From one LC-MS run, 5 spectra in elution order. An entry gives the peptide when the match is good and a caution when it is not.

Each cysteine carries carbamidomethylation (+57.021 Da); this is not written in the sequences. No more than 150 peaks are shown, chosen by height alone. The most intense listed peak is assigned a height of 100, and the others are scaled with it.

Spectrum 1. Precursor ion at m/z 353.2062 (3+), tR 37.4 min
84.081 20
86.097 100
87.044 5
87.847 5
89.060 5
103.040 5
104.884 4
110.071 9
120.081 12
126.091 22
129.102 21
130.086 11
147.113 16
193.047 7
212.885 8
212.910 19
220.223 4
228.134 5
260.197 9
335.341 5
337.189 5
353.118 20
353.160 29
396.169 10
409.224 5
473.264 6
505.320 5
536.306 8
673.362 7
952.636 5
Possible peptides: no reliable match

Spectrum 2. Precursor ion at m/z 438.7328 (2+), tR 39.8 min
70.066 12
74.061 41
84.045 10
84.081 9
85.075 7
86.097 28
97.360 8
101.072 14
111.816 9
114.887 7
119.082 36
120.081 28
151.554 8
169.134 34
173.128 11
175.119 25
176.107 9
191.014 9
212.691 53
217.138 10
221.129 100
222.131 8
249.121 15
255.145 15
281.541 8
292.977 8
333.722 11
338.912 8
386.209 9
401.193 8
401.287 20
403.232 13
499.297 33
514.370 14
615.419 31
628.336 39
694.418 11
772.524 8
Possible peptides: unidentified

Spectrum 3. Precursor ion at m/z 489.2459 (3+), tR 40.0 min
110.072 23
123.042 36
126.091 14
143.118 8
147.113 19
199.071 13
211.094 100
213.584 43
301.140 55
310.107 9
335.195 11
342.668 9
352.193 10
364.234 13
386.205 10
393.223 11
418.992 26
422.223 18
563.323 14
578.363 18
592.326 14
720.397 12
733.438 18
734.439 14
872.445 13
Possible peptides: not identified

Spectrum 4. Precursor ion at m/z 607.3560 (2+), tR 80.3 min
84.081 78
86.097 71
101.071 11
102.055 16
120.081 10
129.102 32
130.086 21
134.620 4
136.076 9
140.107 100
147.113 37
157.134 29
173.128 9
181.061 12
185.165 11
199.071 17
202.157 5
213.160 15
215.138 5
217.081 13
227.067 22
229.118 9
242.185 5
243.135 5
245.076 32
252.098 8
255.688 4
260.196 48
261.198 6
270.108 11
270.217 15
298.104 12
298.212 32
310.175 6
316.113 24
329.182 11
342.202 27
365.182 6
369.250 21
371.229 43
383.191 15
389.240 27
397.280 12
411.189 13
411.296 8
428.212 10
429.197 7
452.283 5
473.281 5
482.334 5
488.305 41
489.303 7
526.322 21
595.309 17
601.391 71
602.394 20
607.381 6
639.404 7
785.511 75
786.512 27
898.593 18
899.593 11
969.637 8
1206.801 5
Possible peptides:
* EIADK[Acetyl]LIELK (medium)
Peak annotations: y1 (147.113), y2 (260.196), y3 (389.240), y6 (785.511), b2 (243.135), b4 (429.197), y1-H2O (129.102), y1-NH3 (130.086), y2-H2O (242.185), y3-H2O (371.229), b4-H2O (411.189), a1 (102.055), a2 (215.138), internal K[Acetyl]LI (397.280), internal K[Acetyl]LIE (526.322), Imm-K-NH3 (84.081), Imm-L/I (86.097), y2 M+1 (261.198), y6 M+1 (786.512)

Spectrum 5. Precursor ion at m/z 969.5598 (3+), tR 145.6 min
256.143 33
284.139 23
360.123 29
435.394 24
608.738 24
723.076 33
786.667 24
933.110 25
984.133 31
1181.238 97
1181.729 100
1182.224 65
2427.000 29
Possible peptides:
* M[Oxidation]DPWPWLTAALLLLLLLVQLSRTAR (low)
Peak annotations: y21^2 (1181.238), b3 (360.123)

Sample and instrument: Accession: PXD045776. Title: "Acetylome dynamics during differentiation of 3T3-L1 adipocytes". Source organism: Mus musculus. Cleavage enzyme: trypsin. Source instrument: Q Exactive HF.